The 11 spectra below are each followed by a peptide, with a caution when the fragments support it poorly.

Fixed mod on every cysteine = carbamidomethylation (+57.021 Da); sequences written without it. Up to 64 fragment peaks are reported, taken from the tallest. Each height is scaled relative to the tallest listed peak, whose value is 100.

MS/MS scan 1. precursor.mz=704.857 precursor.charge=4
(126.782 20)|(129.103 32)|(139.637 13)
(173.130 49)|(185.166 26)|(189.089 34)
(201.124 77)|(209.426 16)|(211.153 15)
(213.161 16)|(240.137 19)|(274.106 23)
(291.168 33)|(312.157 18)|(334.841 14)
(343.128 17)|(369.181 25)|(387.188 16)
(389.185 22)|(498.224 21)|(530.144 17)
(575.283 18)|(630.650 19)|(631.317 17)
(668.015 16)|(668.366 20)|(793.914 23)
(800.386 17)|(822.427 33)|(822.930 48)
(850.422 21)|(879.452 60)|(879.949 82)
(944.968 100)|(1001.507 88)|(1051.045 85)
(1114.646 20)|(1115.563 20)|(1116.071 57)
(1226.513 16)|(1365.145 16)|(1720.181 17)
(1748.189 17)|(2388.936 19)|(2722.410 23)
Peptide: LSEGSLEVIMNGGHYDRPVMQVLGSK
Conf.: 90%
Calculated mass: 2815.3997 Da
Share of listed intensity explained: 65%
Neutral mass: 2815.399 Da
Order not shown by the fragments: L1-S2, E3-G4, S5-L6, G13-D16, R17-L23, G24-K26
Explained peaks:
(126.782 20) "unassigned"|(129.103 32) "y1-H2O"|(139.637 13) "unassigned"
(173.130 49) "a2"|(185.166 26) "int. VI-CO"|(189.089 34) "unassigned"
(201.124 77) "b2"|(209.426 16) "unassigned"|(211.153 15) "unassigned"
(213.161 16) "int. VI"|(240.137 19) "unassigned"|(274.106 23) "int. SEG"
(291.168 33) "y3"|(312.157 18) "b3-H2O"|(334.841 14) "unassigned"
(343.128 17) "unassigned"|(369.181 25) "b4-H2O"|(387.188 16) "b4"
(389.185 22) "unassigned"|(498.224 21) "unassigned"|(530.144 17) "unassigned"
(575.283 18) "unassigned"|(630.650 19) "unassigned"|(631.317 17) "unassigned"
(668.015 16) "y18³⁺"|(668.366 20) "unassigned"|(793.914 23) "y14²⁺"
(800.386 17) "unassigned"|(822.427 33) "y15²⁺"|(822.930 48) "y15²⁺ 13C"
(850.422 21) "unassigned"|(879.452 60) "y16²⁺"|(879.949 82) "y16²⁺ 13C"
(944.968 100) "y17²⁺"|(1001.507 88) "y18²⁺"|(1051.045 85) "y19²⁺"
(1114.646 20) "y10"|(1115.563 20) "y20²⁺"|(1116.071 57) "unassigned"
(1226.513 16) "unassigned"|(1365.145 16) "unassigned"|(1720.181 17) "unassigned"
(1748.189 17) "unassigned"|(2388.936 19) "unassigned"|(2722.410 23) "unassigned"

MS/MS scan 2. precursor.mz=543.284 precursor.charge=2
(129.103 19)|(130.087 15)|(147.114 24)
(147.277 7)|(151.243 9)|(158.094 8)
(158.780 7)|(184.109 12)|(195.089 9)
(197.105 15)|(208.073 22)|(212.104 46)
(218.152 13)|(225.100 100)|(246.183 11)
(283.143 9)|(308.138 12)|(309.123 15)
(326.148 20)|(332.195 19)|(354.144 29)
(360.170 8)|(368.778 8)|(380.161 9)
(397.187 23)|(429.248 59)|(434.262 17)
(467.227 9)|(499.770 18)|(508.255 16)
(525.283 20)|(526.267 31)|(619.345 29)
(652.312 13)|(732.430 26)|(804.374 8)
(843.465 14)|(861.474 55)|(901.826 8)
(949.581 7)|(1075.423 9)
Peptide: SHELGQSTVK
Conf.: 99%
Calculated mass: 1084.5513 Da
Share of listed intensity explained: 51%
Neutral mass: 1084.553 Da
Order not shown by the fragments: G5-Q6, S7-T8
Explained peaks:
(129.103 19) "y1-H2O"|(130.087 15) "y1-NH3"|(147.114 24) "y1"
(147.277 7) "unassigned"|(151.243 9) "unassigned"|(158.094 8) "unassigned"
(158.780 7) "unassigned"|(184.109 12) "unassigned"|(195.089 9) "unassigned"
(197.105 15) "a2"|(208.073 22) "unassigned"|(212.104 46) "unassigned"
(218.152 13) "unassigned"|(225.100 100) "b2"|(246.183 11) "y2"
(283.143 9) "unassigned"|(308.138 12) "unassigned"|(309.123 15) "unassigned"
(326.148 20) "a3"|(332.195 19) "unassigned"|(354.144 29) "b3"
(360.170 8) "unassigned"|(368.778 8) "unassigned"|(380.161 9) "unassigned"
(397.187 23) "unassigned"|(429.248 59) "unassigned"|(434.262 17) "y4"
(467.227 9) "b4"|(499.770 18) "y9²⁺"|(508.255 16) "unassigned"
(525.283 20) "unassigned"|(526.267 31) "unassigned"|(619.345 29) "y6"
(652.312 13) "b6"|(732.430 26) "y7"|(804.374 8) "unassigned"
(843.465 14) "y8-H2O"|(861.474 55) "y8"|(901.826 8) "unassigned"
(949.581 7) "unassigned"|(1075.423 9) "unassigned"

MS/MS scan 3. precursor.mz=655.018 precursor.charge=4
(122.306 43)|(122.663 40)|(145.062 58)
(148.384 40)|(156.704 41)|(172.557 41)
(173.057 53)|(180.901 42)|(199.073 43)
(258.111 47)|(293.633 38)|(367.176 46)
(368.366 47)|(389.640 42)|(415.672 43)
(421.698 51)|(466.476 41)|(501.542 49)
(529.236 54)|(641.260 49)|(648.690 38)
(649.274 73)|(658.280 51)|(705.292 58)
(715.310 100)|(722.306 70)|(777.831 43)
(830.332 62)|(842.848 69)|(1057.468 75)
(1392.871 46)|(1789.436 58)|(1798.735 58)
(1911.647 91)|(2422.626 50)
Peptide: DGGDKNQDSQEEQESEAHQDQDK
Conf.: 60%
Neutral mass: 2616.043 Da
Explained peaks:
(122.306 43) "unassigned"|(122.663 40) "unassigned"|(145.062 58) "a2"
(148.384 40) "unassigned"|(156.704 41) "unassigned"|(172.557 41) "unassigned"
(173.057 53) "b2"|(180.901 42) "unassigned"|(199.073 43) "unassigned"
(258.111 47) "unassigned"|(293.633 38) "unassigned"|(367.176 46) "unassigned"
(368.366 47) "unassigned"|(389.640 42) "unassigned"|(415.672 43) "b8²⁺"
(421.698 51) "unassigned"|(466.476 41) "unassigned"|(501.542 49) "unassigned"
(529.236 54) "y9²⁺"|(641.260 49) "unassigned"|(648.690 38) "unassigned"
(649.274 73) "y11-NH3²⁺"|(658.280 51) "unassigned"|(705.292 58) "unassigned"
(715.310 100) "b7"|(722.306 70) "y12²⁺"|(777.831 43) "y13-H2O²⁺"
(830.332 62) "b8"|(842.848 69) "unassigned"|(1057.468 75) "y9"
(1392.871 46) "unassigned"|(1789.436 58) "unassigned"|(1798.735 58) "unassigned"
(1911.647 91) "unassigned"|(2422.626 50) "unassigned"

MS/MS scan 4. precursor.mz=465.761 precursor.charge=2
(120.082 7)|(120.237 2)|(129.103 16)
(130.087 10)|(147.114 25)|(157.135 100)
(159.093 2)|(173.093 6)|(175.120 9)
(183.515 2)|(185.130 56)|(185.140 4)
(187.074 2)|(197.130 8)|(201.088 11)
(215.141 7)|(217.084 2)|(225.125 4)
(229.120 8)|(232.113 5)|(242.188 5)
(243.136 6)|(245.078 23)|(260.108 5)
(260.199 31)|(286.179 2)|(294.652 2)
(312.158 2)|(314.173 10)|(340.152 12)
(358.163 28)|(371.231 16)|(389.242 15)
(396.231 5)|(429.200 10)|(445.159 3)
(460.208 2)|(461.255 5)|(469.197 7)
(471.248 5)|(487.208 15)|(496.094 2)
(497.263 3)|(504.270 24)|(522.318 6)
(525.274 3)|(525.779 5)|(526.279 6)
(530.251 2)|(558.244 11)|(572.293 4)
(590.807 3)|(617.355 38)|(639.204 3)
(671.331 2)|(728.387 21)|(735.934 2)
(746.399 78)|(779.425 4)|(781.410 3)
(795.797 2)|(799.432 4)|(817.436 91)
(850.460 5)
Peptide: LAELDELK
Conf.: 99%
Calculated mass: 929.5070 Da
Share of listed intensity explained: 83%
Neutral mass: 929.507 Da
Order not shown by the fragments: none
Explained peaks:
(120.082 7) "unassigned"|(120.237 2) "unassigned"|(129.103 16) "y1-H2O"
(130.087 10) "y1-NH3"|(147.114 25) "y1"|(157.135 100) "a2"
(159.093 2) "unassigned"|(173.093 6) "int. AE-CO"|(175.120 9) "unassigned"
(183.515 2) "unassigned"|(185.130 56) "b2"|(185.140 4) "unassigned"
(187.074 2) "unassigned"|(197.130 8) "unassigned"|(201.088 11) "int. AE"
(215.141 7) "int. EL-CO"|(217.084 2) "int. DE-CO"|(225.125 4) "int. EL-H2O"
(229.120 8) "int. LD"|(232.113 5) "unassigned"|(242.188 5) "y2-H2O"
(243.136 6) "int. EL"|(245.078 23) "int. DE"|(260.108 5) "unassigned"
(260.199 31) "y2"|(286.179 2) "a3"|(294.652 2) "unassigned"
(312.158 2) "unassigned"|(314.173 10) "b3"|(340.152 12) "int. ELD-H2O"
(358.163 28) "int. ELD"|(371.231 16) "y3-H2O"|(389.242 15) "y3"
(396.231 5) "unassigned"|(429.200 10) "int. AELD"|(445.159 3) "unassigned"
(460.208 2) "unassigned"|(461.255 5) "unassigned"|(469.197 7) "unassigned"
(471.248 5) "int. LDEL"|(487.208 15) "int. ELDE"|(496.094 2) "unassigned"
(497.263 3) "unassigned"|(504.270 24) "y4"|(522.318 6) "unassigned"
(525.274 3) "unassigned"|(525.779 5) "unassigned"|(526.279 6) "unassigned"
(530.251 2) "unassigned"|(558.244 11) "unassigned"|(572.293 4) "unassigned"
(590.807 3) "unassigned"|(617.355 38) "y5"|(639.204 3) "unassigned"
(671.331 2) "b6"|(728.387 21) "y6-H2O"|(735.934 2) "unassigned"
(746.399 78) "y6"|(779.425 4) "unassigned"|(781.410 3) "unassigned"
(795.797 2) "unassigned"|(799.432 4) "y7-H2O"|(817.436 91) "y7"
(850.460 5) "unassigned"

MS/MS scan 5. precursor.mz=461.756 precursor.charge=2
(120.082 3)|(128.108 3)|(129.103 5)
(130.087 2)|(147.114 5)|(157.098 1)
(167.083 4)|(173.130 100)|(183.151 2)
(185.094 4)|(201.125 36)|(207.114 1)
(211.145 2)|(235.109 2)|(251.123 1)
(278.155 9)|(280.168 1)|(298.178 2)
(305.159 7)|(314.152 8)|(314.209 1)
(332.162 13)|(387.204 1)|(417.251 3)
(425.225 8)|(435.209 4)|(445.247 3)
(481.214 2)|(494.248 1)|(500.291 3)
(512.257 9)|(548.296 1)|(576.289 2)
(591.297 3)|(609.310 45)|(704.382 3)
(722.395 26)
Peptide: SILPSFMK
Conf.: 99%
Calculated mass: 921.4994 Da
Share of listed intensity explained: 94%
Neutral mass: 921.497 Da
Order not shown by the fragments: S1-I2
Explained peaks:
(120.082 3) "Imm-F"|(128.108 3) "unassigned"|(129.103 5) "y1-H2O"
(130.087 2) "y1-NH3"|(147.114 5) "y1"|(157.098 1) "int. PS-CO"
(167.083 4) "int. PS-H2O"|(173.130 100) "a2"|(183.151 2) "int. LP-CO"
(185.094 4) "int. PS"|(201.125 36) "b2"|(207.114 1) "int. SF-CO"
(211.145 2) "int. LP"|(235.109 2) "int. SF"|(251.123 1) "unassigned"
(278.155 9) "y2"|(280.168 1) "int. LPS-H2O"|(298.178 2) "int. LPS"
(305.159 7) "y5²⁺"|(314.152 8) "int. PSF-H2O"|(314.209 1) "b3"
(332.162 13) "int. PSF"|(387.204 1) "unassigned"|(417.251 3) "unassigned"
(425.225 8) "y3"|(435.209 4) "unassigned"|(445.247 3) "int. LPSF"
(481.214 2) "unassigned"|(494.248 1) "y4-H2O"|(500.291 3) "unassigned"
(512.257 9) "y4"|(548.296 1) "unassigned"|(576.289 2) "unassigned"
(591.297 3) "y5-H2O"|(609.310 45) "y5"|(704.382 3) "y6-H2O"
(722.395 26) "y6"

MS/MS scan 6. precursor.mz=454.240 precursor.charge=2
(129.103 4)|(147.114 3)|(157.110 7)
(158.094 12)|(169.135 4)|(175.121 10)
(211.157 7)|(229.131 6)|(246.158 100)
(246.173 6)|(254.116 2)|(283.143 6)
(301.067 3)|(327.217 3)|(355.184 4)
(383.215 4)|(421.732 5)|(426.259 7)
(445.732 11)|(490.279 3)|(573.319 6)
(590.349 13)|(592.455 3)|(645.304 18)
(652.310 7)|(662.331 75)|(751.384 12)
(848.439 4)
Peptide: RVAYGDAR
Conf.: 99%
Calculated mass: 906.4672 Da
Share of listed intensity explained: 77%
Neutral mass: 906.465 Da
Order not shown by the fragments: G5-D6
Explained peaks:
(129.103 4) "unassigned"|(147.114 3) "unassigned"|(157.110 7) "y1-H2O"
(158.094 12) "y1-NH3"|(169.135 4) "unassigned"|(175.121 10) "y1"
(211.157 7) "unassigned"|(229.131 6) "y2-NH3"|(246.158 100) "y2"
(246.173 6) "unassigned"|(254.116 2) "unassigned"|(283.143 6) "unassigned"
(301.067 3) "unassigned"|(327.217 3) "b3"|(355.184 4) "unassigned"
(383.215 4) "unassigned"|(421.732 5) "unassigned"|(426.259 7) "unassigned"
(445.732 11) "precursor-NH3²⁺"|(490.279 3) "b4"|(573.319 6) "unassigned"
(590.349 13) "unassigned"|(592.455 3) "unassigned"|(645.304 18) "b6-NH3"
(652.310 7) "y6"|(662.331 75) "b6"|(751.384 12) "y7"
(848.439 4) "unassigned"

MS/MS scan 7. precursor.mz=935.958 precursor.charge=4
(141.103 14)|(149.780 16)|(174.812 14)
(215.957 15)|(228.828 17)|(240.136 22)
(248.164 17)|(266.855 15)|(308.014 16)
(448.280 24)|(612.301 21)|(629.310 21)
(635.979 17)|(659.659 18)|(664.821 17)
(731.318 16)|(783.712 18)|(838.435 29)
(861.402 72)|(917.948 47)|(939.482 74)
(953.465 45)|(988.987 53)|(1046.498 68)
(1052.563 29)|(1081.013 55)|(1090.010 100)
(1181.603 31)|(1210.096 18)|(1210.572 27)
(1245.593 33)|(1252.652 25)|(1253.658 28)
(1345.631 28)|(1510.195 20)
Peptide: RSWGEDARDALAYTELAADSPAAAAELTDFQTVTK
Conf.: 90%
Calculated mass: 3739.7966 Da
Share of listed intensity explained: 77%
Neutral mass: 3739.803 Da
Order not shown by the fragments: R1-D6, A7-L11, Y13-E15, P21-A24, D29-Q31, T32-V33, T34-K35
Explained peaks:
(141.103 14) "unassigned"|(149.780 16) "unassigned"|(174.812 14) "unassigned"
(215.957 15) "unassigned"|(228.828 17) "unassigned"|(240.136 22) "int. PAA"
(248.164 17) "y2"|(266.855 15) "unassigned"|(308.014 16) "unassigned"
(448.280 24) "y4"|(612.301 21) "b16³⁺"|(629.310 21) "b11²⁺"
(635.979 17) "b17³⁺"|(659.659 18) "b18³⁺"|(664.821 17) "b12²⁺"
(731.318 16) "b6"|(783.712 18) "unassigned"|(838.435 29) "y7"
(861.402 72) "b15²⁺"|(917.948 47) "b16²⁺"|(939.482 74) "y8"
(953.465 45) "b17²⁺"|(988.987 53) "b18²⁺"|(1046.498 68) "b19²⁺"
(1052.563 29) "y9"|(1081.013 55) "b20-H2O²⁺"|(1090.010 100) "b20²⁺"
(1181.603 31) "y10"|(1210.096 18) "unassigned"|(1210.572 27) "unassigned"
(1245.593 33) "unassigned"|(1252.652 25) "y11"|(1253.658 28) "y11 13C"
(1345.631 28) "unassigned"|(1510.195 20) "unassigned"

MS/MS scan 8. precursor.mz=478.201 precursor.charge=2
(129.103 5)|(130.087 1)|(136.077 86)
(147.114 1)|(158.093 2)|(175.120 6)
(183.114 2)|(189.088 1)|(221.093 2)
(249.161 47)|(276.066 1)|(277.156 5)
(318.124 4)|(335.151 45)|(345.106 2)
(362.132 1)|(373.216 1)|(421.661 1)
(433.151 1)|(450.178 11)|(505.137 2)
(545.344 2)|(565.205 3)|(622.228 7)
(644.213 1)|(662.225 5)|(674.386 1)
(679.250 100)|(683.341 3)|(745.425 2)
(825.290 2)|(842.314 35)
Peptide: LYGGDDCR
Conf.: 99%
Calculated mass: 954.3865 Da
Share of listed intensity explained: 94%
Neutral mass: 954.387 Da
Order not shown by the fragments: none
Explained peaks:
(129.103 5) "unassigned"|(130.087 1) "unassigned"|(136.077 86) "Imm-Y"
(147.114 1) "unassigned"|(158.093 2) "y1-NH3"|(175.120 6) "y1"
(183.114 2) "unassigned"|(189.088 1) "unassigned"|(221.093 2) "int. YG"
(249.161 47) "a2"|(276.066 1) "int. DC"|(277.156 5) "b2"
(318.124 4) "y2-NH3"|(335.151 45) "y2"|(345.106 2) "int. GGDD"
(362.132 1) "unassigned"|(373.216 1) "unassigned"|(421.661 1) "y7²⁺"
(433.151 1) "y3-NH3"|(450.178 11) "y3"|(505.137 2) "unassigned"
(545.344 2) "unassigned"|(565.205 3) "y4"|(622.228 7) "y5"
(644.213 1) "unassigned"|(662.225 5) "y6-NH3"|(674.386 1) "unassigned"
(679.250 100) "y6"|(683.341 3) "unassigned"|(745.425 2) "unassigned"
(825.290 2) "y7-NH3"|(842.314 35) "y7"

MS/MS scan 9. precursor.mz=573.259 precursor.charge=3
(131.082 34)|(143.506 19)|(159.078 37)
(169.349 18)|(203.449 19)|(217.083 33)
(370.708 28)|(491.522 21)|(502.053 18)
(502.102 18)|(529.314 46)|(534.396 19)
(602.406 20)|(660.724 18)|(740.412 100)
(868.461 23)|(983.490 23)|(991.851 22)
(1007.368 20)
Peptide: ASESDGSTDGAPNPERK
Conf.: 90%
Calculated mass: 1716.7551 Da
Share of listed intensity explained: 61%
Neutral mass: 1716.755 Da
Order not shown by the fragments: A1-S2, E3-T8, G10-A11, P12-N13, P14-K17
Explained peaks:
(131.082 34) "a2"|(143.506 19) "unassigned"|(159.078 37) "b2"
(169.349 18) "unassigned"|(203.449 19) "unassigned"|(217.083 33) "int. SE"
(370.708 28) "y6²⁺"|(491.522 21) "unassigned"|(502.053 18) "unassigned"
(502.102 18) "unassigned"|(529.314 46) "y4"|(534.396 19) "unassigned"
(602.406 20) "unassigned"|(660.724 18) "unassigned"|(740.412 100) "y6"
(868.461 23) "y8"|(983.490 23) "y9"|(991.851 22) "unassigned"
(1007.368 20) "unassigned"

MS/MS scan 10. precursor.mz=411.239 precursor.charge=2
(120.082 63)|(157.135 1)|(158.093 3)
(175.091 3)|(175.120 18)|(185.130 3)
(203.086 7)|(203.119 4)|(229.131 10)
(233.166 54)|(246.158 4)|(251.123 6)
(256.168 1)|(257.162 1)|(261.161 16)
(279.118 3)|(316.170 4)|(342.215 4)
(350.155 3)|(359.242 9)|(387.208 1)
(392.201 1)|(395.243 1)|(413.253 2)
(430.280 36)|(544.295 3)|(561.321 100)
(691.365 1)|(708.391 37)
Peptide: LFMAIAR
Conf.: 99%
Calculated mass: 820.4629 Da
Share of listed intensity explained: 98%
Neutral mass: 820.463 Da
Order not shown by the fragments: none
Explained peaks:
(120.082 63) "Imm-F"|(157.135 1) "int. AI-CO"|(158.093 3) "y1-NH3"
(175.091 3) "int. MA-CO"|(175.120 18) "y1"|(185.130 3) "int. AI"
(203.086 7) "int. MA"|(203.119 4) "unassigned"|(229.131 10) "y2-NH3"
(233.166 54) "a2"|(246.158 4) "y2"|(251.123 6) "int. FM-CO"
(256.168 1) "int. AIA"|(257.162 1) "unassigned"|(261.161 16) "b2"
(279.118 3) "int. FM"|(316.170 4) "int. MAI"|(342.215 4) "y3-NH3"
(350.155 3) "int. FMA"|(359.242 9) "y3"|(387.208 1) "int. MAIA"
(392.201 1) "b3"|(395.243 1) "unassigned"|(413.253 2) "y4-NH3"
(430.280 36) "y4"|(544.295 3) "y5-NH3"|(561.321 100) "y5"
(691.365 1) "y6-NH3"|(708.391 37) "y6"

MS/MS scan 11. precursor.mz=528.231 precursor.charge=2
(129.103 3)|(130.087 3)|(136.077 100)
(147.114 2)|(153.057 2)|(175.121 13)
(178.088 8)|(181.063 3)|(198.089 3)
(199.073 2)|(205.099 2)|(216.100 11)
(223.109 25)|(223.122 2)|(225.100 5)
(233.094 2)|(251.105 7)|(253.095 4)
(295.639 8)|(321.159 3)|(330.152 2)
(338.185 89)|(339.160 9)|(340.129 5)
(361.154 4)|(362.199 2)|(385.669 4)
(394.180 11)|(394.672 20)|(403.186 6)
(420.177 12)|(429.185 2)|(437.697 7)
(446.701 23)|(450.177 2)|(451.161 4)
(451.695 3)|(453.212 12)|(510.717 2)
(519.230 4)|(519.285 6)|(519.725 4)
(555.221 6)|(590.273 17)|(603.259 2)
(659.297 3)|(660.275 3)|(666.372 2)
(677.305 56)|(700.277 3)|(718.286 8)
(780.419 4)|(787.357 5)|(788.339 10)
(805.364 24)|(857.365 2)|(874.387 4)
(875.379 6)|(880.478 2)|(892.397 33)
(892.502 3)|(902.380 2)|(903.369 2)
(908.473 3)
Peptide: YSQSHDYR
Conf.: 99%
Calculated mass: 1054.4468 Da
Share of listed intensity explained: 85%
Neutral mass: 1054.447 Da
Order not shown by the fragments: none
Explained peaks:
(129.103 3) "unassigned"|(130.087 3) "unassigned"|(136.077 100) "Imm-Y"
(147.114 2) "unassigned"|(153.057 2) "unassigned"|(175.121 13) "y1"
(178.088 8) "unassigned"|(181.063 3) "unassigned"|(198.089 3) "int. SQ-H2O"
(199.073 2) "unassigned"|(205.099 2) "unassigned"|(216.100 11) "int. SQ"
(223.109 25) "a2"|(223.122 2) "unassigned"|(225.100 5) "int. SH"
(233.094 2) "b2-H2O"|(251.105 7) "b2"|(253.095 4) "int. HD"
(295.639 8) "y4²⁺"|(321.159 3) "y2-NH3"|(330.152 2) "y5-H2O²⁺"
(338.185 89) "y2"|(339.160 9) "y5²⁺"|(340.129 5) "int. SHD"
(361.154 4) "b3-H2O"|(362.199 2) "unassigned"|(385.669 4) "unassigned"
(394.180 11) "y6-H2O²⁺"|(394.672 20) "y6-NH3²⁺"|(403.186 6) "y6²⁺"
(420.177 12) "unassigned"|(429.185 2) "unassigned"|(437.697 7) "y7-H2O²⁺"
(446.701 23) "y7²⁺"|(450.177 2) "unassigned"|(451.161 4) "unassigned"
(451.695 3) "unassigned"|(453.212 12) "y3"|(510.717 2) "unassigned"
(519.230 4) "precursor-H2O²⁺"|(519.285 6) "unassigned"|(519.725 4) "precursor-NH3²⁺"
(555.221 6) "unassigned"|(590.273 17) "y4"|(603.259 2) "b5"
(659.297 3) "y5-H2O"|(660.275 3) "y5-NH3"|(666.372 2) "unassigned"
(677.305 56) "y5"|(700.277 3) "b6-H2O"|(718.286 8) "b6"
(780.419 4) "unassigned"|(787.357 5) "y6-H2O"|(788.339 10) "y6-NH3"
(805.364 24) "y6"|(857.365 2) "unassigned"|(874.387 4) "y7-H2O"
(875.379 6) "unassigned"|(880.478 2) "unassigned"|(892.397 33) "y7"
(892.502 3) "unassigned"|(902.380 2) "unassigned"|(903.369 2) "unassigned"
(908.473 3) "unassigned"

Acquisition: The sample was prepared from Trichoplusia ni. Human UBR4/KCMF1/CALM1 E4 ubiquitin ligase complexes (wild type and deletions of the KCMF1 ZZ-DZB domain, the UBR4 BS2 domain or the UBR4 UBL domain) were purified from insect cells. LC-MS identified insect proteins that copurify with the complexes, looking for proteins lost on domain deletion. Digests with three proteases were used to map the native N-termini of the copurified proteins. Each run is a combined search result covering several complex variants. Sample conditions: strain: High Five cells; material: purified recombinant human UBR4/KCMF1/CALM1 complex with copurified insect proteins; extract: HisTrap affinity and size-exclusion purification. The digestion used trypsin. The measurements used Orbitrap Exploris 480 as the mass spectrometer and HCD for fragmentation.